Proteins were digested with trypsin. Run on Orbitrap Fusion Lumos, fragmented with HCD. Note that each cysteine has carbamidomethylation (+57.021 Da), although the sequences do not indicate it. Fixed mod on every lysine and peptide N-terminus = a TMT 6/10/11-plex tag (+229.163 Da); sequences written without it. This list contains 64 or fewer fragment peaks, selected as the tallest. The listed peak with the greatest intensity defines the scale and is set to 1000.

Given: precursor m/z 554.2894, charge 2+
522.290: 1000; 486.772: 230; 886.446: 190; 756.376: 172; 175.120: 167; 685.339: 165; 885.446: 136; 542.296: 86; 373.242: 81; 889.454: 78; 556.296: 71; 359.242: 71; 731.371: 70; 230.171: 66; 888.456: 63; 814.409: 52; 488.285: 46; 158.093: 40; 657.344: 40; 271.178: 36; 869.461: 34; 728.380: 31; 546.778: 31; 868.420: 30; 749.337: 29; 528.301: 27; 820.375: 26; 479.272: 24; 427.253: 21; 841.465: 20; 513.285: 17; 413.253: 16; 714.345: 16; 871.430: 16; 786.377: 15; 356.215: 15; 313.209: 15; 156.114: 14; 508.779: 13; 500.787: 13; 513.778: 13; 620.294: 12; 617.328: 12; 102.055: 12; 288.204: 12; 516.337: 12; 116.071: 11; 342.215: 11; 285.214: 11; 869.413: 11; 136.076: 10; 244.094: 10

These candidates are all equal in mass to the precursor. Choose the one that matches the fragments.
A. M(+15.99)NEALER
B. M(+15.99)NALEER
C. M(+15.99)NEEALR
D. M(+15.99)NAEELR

M(+15.99)NEEALR (C).

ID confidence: almost certain, 99%
Identified fragments:
y1	175.120
y2	288.204
y3	359.242
y4	488.285
y5	617.328
y6	731.371
b3	620.294
b4	749.337
b5	820.375
y1-NH3	158.093
y2-NH3	271.178
y3-NH3	342.215
y6-NH3	714.345
b2-CH4SO	427.253
b3-CH4SO	556.296
b4-CH4SO	685.339
b5-CH4SO	756.376
b6-CH4SO	869.461
p-CH4SO 2+	522.290
E immonium	102.055
cleaved tag	230.171